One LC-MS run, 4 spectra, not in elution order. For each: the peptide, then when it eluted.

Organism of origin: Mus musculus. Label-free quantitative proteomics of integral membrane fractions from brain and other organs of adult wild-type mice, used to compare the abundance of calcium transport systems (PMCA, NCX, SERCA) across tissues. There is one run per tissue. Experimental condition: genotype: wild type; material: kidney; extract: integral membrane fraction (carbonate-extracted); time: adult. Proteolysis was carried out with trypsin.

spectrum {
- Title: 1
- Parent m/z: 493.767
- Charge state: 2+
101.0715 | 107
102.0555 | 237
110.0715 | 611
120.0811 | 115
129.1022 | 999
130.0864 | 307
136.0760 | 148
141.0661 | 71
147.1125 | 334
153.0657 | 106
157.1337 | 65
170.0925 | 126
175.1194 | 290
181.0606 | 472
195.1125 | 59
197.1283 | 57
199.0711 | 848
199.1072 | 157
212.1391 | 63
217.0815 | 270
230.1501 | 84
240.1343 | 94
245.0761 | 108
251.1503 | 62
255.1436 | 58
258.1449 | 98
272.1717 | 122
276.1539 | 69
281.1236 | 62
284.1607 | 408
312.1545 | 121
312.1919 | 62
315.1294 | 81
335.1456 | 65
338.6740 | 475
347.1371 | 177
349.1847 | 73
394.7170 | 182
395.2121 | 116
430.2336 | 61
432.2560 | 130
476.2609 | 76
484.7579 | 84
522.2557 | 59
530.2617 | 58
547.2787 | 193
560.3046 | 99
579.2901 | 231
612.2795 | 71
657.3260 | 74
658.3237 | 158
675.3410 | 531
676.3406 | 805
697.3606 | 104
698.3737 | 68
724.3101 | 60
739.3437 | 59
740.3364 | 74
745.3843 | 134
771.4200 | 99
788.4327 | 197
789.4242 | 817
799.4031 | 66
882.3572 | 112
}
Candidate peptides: {"[+27.9949]-VALQDREK": 0.90}
Assigned peaks: 101.0715 is Imm-Q, 102.0555 is Imm-E, 129.1022 is y1-H2O, 130.0864 is y1-NH3, 147.1125 is y1, 199.1072 is b2, 258.1449 is y2-H2O, 276.1539 is y2, 312.1919 is b3, 394.7170 is y6++, 430.2336 is y7++, 432.2560 is y3, 484.7579 is parent-H2O++, 530.2617 is y4-NH3, 547.2787 is y4, 657.3260 is y5-H2O, 658.3237 is y5-NH3, 675.3410 is y5, 788.4327 is y6
RT: 43.1 min

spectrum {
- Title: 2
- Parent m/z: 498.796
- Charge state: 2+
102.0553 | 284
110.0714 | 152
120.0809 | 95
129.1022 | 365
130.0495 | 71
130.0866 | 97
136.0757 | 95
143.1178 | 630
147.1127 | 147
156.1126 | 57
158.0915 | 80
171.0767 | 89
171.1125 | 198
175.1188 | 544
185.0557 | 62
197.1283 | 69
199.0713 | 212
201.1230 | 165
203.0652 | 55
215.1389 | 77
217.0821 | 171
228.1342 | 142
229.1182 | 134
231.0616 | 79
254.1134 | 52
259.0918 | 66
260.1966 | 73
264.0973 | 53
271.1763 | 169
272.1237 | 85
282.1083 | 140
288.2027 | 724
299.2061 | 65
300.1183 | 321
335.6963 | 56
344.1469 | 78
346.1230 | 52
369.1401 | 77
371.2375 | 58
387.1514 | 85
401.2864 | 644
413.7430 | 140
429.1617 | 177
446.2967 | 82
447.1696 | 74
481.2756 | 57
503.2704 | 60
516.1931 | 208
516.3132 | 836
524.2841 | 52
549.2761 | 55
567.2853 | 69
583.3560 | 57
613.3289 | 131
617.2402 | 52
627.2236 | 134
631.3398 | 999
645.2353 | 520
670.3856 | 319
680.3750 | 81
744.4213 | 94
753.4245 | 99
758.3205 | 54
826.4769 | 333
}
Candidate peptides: {"GLGVSHSVLK": 0.99}
Assigned peaks: 110.0714 is Imm-H, 129.1022 is y1-H2O, 130.0866 is y1-NH3, 143.1178 is a2, 147.1127 is y1, 171.1125 is b2, 228.1342 is b3, 260.1966 is y2, 335.6963 is y6++, 413.7430 is y8++, 446.2967 is y4, 583.3560 is y5, 670.3856 is y6, 826.4769 is y8
RT: 92.6 min

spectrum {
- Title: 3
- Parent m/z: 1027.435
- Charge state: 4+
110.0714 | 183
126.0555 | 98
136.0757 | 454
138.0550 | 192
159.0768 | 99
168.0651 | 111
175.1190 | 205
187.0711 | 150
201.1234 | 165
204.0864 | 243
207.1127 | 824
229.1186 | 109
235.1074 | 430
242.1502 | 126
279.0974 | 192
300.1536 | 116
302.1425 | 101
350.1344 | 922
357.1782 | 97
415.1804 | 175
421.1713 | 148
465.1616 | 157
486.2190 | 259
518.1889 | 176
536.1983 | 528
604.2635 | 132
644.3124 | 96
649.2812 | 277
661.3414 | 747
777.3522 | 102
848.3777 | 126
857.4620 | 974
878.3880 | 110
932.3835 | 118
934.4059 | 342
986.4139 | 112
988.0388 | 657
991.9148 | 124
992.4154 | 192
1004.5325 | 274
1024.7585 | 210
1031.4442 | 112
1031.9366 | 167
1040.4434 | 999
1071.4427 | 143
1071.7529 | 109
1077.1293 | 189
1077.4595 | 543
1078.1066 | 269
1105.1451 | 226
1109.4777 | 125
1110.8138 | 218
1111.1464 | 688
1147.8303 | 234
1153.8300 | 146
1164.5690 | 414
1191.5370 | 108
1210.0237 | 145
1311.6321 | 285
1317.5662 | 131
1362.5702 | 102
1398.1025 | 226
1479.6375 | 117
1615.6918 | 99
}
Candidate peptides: {"AYDADLQTGTNYC[+57.0215]SQTTHPN[+0.9840]GDC[+57.0215]SHFC[+57.0215]FPVPNFQR": 0.98}
Assigned peaks: 110.0714 is Imm-H, 136.0757 is Imm-Y, 159.0768 is internal-TG, 175.1190 is y1, 187.0711 is internal-DA, 201.1234 is internal-DL-CO, 207.1127 is a2, 229.1186 is internal-DL, 235.1074 is b2, 242.1502 is internal-LQ, 279.0974 is internal-YD, 300.1536 is internal-ADL, 350.1344 is b3, 357.1782 is internal-DLQ, 415.1804 is internal-DADL, 421.1713 is b4, 465.1616 is internal-YDAD, 518.1889 is b5-H2O, 536.1983 is b5, 604.2635 is y14+++, 644.3124 is y5-NH3, 649.2812 is b6, 661.3414 is y5, 848.3777 is y13++, 857.4620 is y7, 878.3880 is b8, 934.4059 is y15++, 986.4139 is y24+++, 991.9148 is y16++, 992.4154 is y16++ isotope, 1004.5325 is y8, 1031.4442 is y17-H2O++, 1031.9366 is y17-NH3++, 1040.4434 is y17++, 1164.5690 is y9, 1210.0237 is y20++, 1311.6321 is y10, 1317.5662 is y22++
RT: 112.9 min

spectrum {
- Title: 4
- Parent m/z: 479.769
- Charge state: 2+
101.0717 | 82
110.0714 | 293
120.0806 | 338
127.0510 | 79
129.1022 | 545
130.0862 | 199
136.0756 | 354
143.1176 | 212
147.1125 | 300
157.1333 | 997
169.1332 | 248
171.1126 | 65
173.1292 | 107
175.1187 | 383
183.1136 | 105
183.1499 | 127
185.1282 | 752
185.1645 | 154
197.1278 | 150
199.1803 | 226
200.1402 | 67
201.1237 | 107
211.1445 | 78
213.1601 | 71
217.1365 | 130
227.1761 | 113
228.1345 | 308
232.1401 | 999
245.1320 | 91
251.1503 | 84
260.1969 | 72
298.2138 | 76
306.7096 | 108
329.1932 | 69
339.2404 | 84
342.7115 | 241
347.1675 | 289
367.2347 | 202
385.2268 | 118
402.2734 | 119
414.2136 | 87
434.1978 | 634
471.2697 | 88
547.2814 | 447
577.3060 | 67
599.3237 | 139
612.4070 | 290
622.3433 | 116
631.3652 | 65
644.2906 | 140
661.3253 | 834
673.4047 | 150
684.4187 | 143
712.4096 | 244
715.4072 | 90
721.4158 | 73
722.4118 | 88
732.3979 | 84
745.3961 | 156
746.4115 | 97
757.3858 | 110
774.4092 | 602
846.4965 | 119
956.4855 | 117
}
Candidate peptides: {"ALLNLSN[+0.9840]GR": 0.99}
Assigned peaks: 157.1333 is a2, 173.1292 is internal-LS-CO, 175.1187 is y1, 183.1136 is internal-LS-H2O, 185.1282 is b2, 199.1803 is internal-LL-CO, 200.1402 is internal-LN-CO, 201.1237 is internal-LS, 227.1761 is internal-LL, 228.1345 is internal-LN, 232.1401 is y2, 298.2138 is b3, 347.1675 is y3, 434.1978 is y4, 547.2814 is y5, 661.3253 is y6, 757.3858 is y7-NH3, 774.4092 is y7
RT: 75.5 min